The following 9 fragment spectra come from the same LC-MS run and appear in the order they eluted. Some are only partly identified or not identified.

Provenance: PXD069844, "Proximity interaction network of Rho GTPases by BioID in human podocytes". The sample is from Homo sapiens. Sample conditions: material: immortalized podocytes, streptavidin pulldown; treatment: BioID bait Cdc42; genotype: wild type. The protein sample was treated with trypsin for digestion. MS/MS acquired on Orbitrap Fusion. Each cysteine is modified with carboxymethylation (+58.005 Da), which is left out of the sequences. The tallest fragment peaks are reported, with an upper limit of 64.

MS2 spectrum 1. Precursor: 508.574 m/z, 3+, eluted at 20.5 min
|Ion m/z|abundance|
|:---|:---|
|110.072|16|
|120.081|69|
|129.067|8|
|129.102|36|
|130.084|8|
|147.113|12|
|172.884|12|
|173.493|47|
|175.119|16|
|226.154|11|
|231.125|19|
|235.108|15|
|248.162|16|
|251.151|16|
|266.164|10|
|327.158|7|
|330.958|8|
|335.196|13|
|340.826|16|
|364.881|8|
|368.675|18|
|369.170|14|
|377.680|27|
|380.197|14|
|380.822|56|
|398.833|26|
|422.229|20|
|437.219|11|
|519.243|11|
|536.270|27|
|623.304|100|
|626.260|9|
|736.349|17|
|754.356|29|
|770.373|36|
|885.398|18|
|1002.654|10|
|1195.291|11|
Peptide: KHNTGTDFSNSSTK (99%)
Elemental formula: C62H98N20O25 | Backbone bonds with an ion: 9 of 13 | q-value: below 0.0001 | Neutral mass: 1522.700 Da
Explained peaks: 110.072 immonium H; 120.081 immonium F; 129.102 y1-H2O; 130.084 y1-NH3; 147.113 y1; 235.108 FS internal; 248.162 y2; 266.164 b2; 335.196 y3; 368.675 b7-H2O^2+; 369.170 b7-NH3^2+; 377.680 b7^2+; 422.229 y4; 519.243 y5-NH3; 536.270 y5; 623.304 y6; 736.349 b7-H2O; 754.356 b7; 770.373 y7; 885.398 y8

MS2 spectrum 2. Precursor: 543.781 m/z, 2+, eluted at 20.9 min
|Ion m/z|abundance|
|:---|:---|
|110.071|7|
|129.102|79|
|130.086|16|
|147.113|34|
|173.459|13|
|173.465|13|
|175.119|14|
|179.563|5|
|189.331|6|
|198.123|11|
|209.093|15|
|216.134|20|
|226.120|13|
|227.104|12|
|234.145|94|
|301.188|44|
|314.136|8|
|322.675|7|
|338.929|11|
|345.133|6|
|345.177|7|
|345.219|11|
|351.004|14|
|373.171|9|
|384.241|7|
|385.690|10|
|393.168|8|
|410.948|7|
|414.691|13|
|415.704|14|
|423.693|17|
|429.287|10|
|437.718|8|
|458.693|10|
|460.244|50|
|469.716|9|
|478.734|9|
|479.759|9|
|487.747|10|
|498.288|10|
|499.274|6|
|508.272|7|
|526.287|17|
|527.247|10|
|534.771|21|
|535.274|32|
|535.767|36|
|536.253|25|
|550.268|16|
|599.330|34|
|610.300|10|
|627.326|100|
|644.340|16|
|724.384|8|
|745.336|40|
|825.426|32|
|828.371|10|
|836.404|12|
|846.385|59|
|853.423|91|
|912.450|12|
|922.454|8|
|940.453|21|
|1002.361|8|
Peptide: RNLNEPESK (99%)
Elemental formula: C44H75N15O17 | Backbone bonds with an ion: 6 of 8 | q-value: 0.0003 | Neutral mass: 1085.547 Da
Explained peaks: 129.102 y1-H2O; 130.086 y1-NH3; 147.113 y1; 209.093 EP-H2O internal; 216.134 y2-H2O; 227.104 EP internal; 234.145 y2; 314.136 PES internal; 345.177 y3-H2O; 384.241 b3; 460.244 y4; 498.288 b4; 534.771 p-H2O^2+; 535.274 p-NH3^2+; 599.330 a5; 610.300 b5-NH3; 627.326 b5; 724.384 b6; 825.426 a7; 836.404 b7-NH3; 853.423 b7; 912.450 y8-H2O; 922.454 b8-H2O; 940.453 b8

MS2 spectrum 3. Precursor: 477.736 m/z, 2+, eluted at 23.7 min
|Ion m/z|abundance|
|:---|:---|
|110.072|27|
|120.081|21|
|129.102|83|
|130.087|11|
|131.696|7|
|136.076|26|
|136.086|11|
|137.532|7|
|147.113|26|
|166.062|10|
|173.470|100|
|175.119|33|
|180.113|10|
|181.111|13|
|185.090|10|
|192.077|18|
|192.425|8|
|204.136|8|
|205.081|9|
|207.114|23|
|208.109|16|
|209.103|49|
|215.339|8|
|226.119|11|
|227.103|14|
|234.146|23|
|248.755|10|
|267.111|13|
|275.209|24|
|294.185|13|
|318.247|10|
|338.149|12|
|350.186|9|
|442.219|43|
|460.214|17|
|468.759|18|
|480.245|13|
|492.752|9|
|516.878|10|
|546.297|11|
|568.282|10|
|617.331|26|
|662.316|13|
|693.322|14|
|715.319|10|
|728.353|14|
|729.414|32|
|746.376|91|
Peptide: AHEAELER (99%)
Elemental formula: C39H63N13O15 | Backbone bonds with an ion: 5 of 7 | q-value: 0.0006 | Neutral mass: 953.457 Da
Explained peaks: 110.072 immonium H; 175.119 y1; 181.111 a2; 209.103 b2; 338.149 b3; 442.219 y7^2+; 546.297 y4; 617.331 y5; 728.353 y6-H2O; 746.376 y6

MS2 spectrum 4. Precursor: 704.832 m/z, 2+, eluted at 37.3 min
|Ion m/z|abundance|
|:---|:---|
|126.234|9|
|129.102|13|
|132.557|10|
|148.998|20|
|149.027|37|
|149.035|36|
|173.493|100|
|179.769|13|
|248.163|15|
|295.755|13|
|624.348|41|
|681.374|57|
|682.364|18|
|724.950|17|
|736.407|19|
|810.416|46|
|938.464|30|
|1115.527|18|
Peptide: GGGGGGQGAEGPPGTPR (90%)
Elemental formula: C56H89N21O22 | Backbone bonds with an ion: 4 of 16 | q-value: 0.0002 | Neutral mass: 1407.649 Da
Explained peaks: 624.348 y6; 681.374 y7; 810.416 y8; 938.464 y10

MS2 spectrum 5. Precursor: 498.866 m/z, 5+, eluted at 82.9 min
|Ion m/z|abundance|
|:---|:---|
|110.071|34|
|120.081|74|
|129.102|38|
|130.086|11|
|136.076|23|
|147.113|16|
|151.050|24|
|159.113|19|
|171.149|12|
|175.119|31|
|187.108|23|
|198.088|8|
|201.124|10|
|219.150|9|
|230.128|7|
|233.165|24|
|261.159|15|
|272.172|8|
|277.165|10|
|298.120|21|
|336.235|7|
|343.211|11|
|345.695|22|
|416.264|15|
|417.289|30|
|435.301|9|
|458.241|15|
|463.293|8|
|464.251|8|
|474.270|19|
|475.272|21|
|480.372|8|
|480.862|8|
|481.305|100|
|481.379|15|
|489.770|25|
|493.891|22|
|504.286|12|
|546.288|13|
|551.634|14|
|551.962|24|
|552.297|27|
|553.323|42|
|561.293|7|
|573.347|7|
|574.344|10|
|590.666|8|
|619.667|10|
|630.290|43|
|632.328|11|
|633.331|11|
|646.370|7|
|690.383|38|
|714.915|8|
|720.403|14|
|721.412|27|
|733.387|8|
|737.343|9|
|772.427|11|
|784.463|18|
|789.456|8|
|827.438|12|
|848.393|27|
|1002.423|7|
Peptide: FLQSSASVQNHEFLLVHHLQR (90%)
Elemental formula: C112H172N34O31 | Backbone bonds with an ion: 9 of 20 | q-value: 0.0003 | Neutral mass: 2489.294 Da
Explained peaks: 110.071 immonium H; 120.081 immonium F; 175.119 y1; 233.165 a2; 261.159 b2; 277.165 y4^2+; 345.695 y5^2+; 416.264 y3; 458.241 b4-H2O; 553.323 y4; 590.666 y14^3+; 619.667 y15^3+; 646.370 y10^2+; 690.383 y5; 772.427 y6-NH3; 789.456 y6; 827.438 y13-NH3^2+

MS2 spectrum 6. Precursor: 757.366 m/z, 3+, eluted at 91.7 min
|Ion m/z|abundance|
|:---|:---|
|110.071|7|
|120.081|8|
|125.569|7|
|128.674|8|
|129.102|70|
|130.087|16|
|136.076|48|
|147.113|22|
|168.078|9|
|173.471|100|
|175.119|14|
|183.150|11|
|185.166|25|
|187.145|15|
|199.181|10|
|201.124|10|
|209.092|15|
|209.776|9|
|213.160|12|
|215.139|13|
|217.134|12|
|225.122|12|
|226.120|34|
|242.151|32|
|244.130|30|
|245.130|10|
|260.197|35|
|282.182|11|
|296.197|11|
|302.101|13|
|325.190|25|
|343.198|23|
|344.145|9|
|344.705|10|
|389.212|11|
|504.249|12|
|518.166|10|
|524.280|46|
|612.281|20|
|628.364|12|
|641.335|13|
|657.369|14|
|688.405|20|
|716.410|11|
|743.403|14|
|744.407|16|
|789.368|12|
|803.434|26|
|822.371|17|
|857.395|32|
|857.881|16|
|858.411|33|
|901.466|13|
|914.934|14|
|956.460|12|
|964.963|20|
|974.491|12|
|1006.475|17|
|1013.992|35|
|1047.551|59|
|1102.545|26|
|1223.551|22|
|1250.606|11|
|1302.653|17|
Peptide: DKVTIADDYSDPFDAKNDLK (99%)
Elemental formula: C99H152N24O37 | Backbone bonds with an ion: 11 of 19 | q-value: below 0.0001 | Neutral mass: 2269.076 Da
Explained peaks: 120.081 immonium F; 129.102 y1-H2O; 130.087 y1-NH3; 136.076 immonium Y; 147.113 y1; 187.145 TI-CO internal; 201.124 VT internal; 215.139 TI internal; 217.134 PF-CO internal; 226.120 b2-H2O; 244.130 b2; 245.130 PF internal; 260.197 y2; 302.101 ADD internal; 325.190 b3-H2O; 343.198 b3; 344.705 y6^2+; 524.280 y9^2+; 612.281 b11^2+; 628.364 b6; 688.405 y6; 743.403 b7; 803.434 y7; 857.395 y15^2+; 858.411 b8; 1013.992 y18^2+; 1047.551 y9; 1223.551 b11

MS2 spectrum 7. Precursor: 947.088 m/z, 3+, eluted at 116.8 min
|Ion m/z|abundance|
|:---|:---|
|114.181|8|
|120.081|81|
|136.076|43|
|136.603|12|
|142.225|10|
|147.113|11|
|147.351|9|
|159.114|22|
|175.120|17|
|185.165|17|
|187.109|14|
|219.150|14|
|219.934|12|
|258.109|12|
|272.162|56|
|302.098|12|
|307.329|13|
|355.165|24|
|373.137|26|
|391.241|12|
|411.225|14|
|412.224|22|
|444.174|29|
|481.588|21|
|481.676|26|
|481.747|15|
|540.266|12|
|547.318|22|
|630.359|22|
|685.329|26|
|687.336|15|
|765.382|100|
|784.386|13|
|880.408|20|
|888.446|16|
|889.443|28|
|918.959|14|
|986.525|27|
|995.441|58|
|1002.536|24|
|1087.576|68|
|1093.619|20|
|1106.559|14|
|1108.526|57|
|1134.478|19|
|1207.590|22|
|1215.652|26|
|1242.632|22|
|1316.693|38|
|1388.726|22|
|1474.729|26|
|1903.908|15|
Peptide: SVYDGPEQEEYSTFVIDDPQETYK (90%)
Elemental formula: C126H179N27O48 | Backbone bonds with an ion: 10 of 23 | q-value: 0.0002 | Neutral mass: 2838.242 Da
Explained peaks: 120.081 immonium F; 136.076 immonium Y; 147.113 y1; 159.114 a2; 187.109 b2; 355.165 PEQ internal; 411.225 y3; 540.266 y4; 765.382 y6; 880.408 y7; 995.441 y8; 1108.526 y9; 1134.478 b10; 1207.590 y10

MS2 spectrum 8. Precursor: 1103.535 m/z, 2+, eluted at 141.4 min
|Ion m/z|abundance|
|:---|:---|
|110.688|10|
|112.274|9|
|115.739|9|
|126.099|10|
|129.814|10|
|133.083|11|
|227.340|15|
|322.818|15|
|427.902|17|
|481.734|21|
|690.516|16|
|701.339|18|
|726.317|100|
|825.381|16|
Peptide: ITEEEVISGFYLVPACSYK (60%)
Neutral mass: 2205.055 Da
Explained peaks: 701.339 b6; 726.317 y6; 825.381 y7

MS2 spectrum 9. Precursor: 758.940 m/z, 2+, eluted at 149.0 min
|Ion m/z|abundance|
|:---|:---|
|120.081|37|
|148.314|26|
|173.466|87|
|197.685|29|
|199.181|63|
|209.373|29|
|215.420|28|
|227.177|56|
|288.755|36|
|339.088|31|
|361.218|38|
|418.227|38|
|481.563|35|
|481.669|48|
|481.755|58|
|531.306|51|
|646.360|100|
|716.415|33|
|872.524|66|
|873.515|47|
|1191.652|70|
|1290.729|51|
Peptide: LLVDGFLLGIDVSR (90%)
Elemental formula: C70H117N17O20 | Backbone bonds with an ion: 5 of 13 | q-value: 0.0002 | Neutral mass: 1515.865 Da
Explained peaks: 120.081 immonium F; 199.181 a2; 227.177 b2; 361.218 y3; 646.360 y6; 872.524 y8; 1191.652 y11; 1290.729 y12